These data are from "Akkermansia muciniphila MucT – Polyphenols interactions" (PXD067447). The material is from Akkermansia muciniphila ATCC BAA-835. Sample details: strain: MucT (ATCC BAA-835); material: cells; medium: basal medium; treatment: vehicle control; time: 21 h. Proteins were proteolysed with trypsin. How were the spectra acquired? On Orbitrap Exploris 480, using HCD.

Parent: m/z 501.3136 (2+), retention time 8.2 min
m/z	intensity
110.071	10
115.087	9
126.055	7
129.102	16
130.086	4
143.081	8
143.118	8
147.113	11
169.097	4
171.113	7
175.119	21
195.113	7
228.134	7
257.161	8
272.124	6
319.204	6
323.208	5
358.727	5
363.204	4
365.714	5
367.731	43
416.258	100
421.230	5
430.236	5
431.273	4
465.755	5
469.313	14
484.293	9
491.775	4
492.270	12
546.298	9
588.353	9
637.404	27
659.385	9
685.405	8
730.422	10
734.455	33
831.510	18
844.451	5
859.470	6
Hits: {"VAPPPAPPKK": "confident, 99%"}
Modifications: none
Molecular formula: C48H80N12O11
Bonds covered: 5 of 9
Protein match: TIGR03790 family protein (Amuc_0199, B2UM94)
Precursor neutral mass: 1000.613 Da
Order not shown by the fragments: V1-A2, P5-A6, P7-K9
Interpreted peaks: 129.10 -> y(1)-H2O | 130.09 -> y(1)-NH3 | 143.12 -> a(2) | 147.11 -> y(1) | 169.10 -> internal AP | 171.11 -> b(2) | 195.11 -> internal PP | 319.20 -> y(6)^2 | 323.21 -> internal PPK | 363.20 -> internal APPP | 367.73 -> y(7)^2 | 416.26 -> y(8)^2 | 469.31 -> y(4) | 588.35 -> internal PPAPPK | 637.40 -> y(6) | 734.46 -> y(7) | 831.51 -> y(8)
Looks chimeric with: AAEALDKAGR [z=2] - 143.08 -> b(2) | 175.12 -> y(1) | 272.12 -> b(3) | 431.27 -> y(4) | 546.30 -> y(5) | 659.39 -> y(6) | 730.42 -> y(7)